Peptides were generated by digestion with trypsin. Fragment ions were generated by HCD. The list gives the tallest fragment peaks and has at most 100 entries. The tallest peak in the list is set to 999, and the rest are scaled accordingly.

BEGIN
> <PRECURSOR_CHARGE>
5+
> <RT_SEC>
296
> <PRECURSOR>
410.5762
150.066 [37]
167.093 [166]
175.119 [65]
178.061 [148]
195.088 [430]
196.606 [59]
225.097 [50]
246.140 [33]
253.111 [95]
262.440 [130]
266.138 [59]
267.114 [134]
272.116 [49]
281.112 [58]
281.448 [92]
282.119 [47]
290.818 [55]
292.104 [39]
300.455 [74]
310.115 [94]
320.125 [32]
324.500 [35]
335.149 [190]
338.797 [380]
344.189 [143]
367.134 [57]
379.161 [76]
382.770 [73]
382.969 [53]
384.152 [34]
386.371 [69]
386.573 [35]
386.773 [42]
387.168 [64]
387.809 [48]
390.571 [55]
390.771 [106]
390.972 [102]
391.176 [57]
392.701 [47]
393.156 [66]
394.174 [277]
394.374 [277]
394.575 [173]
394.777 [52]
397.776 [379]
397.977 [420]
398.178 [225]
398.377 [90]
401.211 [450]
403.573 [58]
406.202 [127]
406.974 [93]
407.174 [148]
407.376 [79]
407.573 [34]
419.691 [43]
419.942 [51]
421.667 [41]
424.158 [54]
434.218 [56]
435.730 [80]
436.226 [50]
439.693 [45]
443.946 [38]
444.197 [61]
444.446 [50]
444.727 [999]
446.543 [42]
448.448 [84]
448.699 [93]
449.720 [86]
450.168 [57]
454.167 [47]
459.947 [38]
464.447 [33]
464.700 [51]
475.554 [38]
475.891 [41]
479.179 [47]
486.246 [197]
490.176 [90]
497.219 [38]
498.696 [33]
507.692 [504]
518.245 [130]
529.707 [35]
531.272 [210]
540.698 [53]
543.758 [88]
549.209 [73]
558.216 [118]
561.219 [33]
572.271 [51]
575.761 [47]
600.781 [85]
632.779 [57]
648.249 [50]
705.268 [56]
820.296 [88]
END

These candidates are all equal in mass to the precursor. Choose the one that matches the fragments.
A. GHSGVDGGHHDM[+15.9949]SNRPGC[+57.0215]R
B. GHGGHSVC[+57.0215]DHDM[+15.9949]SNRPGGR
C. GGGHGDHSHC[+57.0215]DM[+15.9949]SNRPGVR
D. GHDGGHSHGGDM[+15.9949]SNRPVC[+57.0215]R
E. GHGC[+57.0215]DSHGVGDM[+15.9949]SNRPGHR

GHDGGHSHGGDM[+15.9949]SNRPVC[+57.0215]R, labeled D. The number of matched b and y ions is 5 for A, 3 for B, 4 for C, 26 for D and 3 for E.

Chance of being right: 0.99
Peak annotations:
444.727 → y7 2+
507.692 → b11 2+
401.211 → y6 2+
195.088 → b2
397.977 → prec-CH4SO 5+ isotope
338.797 → b11 3+
397.776 → prec-CH4SO 5+
398.178 → prec-CH4SO 5+ 2nd isotope
531.272 → y4
486.246 → y8-CH4SO 2+
335.149 → y2
167.093 → a2
407.174 → prec-NH3 5+
344.189 → y5 2+
262.440 → b8 3+
518.245 → y8 2+
310.115 → b3
406.974 → prec-H2O 5+
281.448 → b9 3+
398.377 → prec-CH4SO 5+ 3rd isotope
543.758 → y9-CH4SO 2+
600.781 → y11-CH4SO 2+
407.376 → prec-NH3 5+ isotope
300.455 → b10 3+
393.156 → b8 2+
175.119 → y1
266.138 → y4 2+
281.112 → b6 2+
367.134 → b4
632.779 → y11 2+
434.218 → y3
424.158 → b5
225.097 → int. HS
648.249 → b7
387.809 → b12 3+
282.119 → a3
392.701 → y6-NH3 2+
575.761 → y9 2+
421.667 → b9 2+
292.104 → b3-H2O
407.573 → prec-NH3 5+ 2nd isotope
384.152 → b8-H2O 2+
561.219 → b6